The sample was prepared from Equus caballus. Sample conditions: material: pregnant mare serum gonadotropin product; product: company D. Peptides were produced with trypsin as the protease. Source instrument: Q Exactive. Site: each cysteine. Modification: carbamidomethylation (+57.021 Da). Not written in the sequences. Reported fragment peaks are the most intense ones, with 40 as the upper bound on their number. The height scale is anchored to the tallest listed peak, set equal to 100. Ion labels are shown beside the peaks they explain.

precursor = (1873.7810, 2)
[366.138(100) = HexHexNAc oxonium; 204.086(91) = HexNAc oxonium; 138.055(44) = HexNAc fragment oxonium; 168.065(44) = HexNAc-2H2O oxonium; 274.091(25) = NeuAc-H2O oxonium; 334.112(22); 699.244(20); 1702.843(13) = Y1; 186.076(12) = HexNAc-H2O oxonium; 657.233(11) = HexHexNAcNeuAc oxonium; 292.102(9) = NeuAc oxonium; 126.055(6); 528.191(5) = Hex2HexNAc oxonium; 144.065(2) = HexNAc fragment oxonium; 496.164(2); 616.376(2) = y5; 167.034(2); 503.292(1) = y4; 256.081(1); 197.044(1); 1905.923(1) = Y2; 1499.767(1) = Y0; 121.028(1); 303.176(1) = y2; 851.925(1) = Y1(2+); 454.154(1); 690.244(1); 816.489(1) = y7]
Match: CVYN[Glycan:HexNAc5Hex4NeuAc2]FSILTVQR picked at isotope +1, 90%
Calculated mass: 3744.5592 Da; Share of listed intensity explained: 86%; Organism: Equus caballus; Observed mass: 3745.547 Da (M+1 peak); Stretches of unproven order: C1-F5, S6-I7, T9-V10, Q11-R12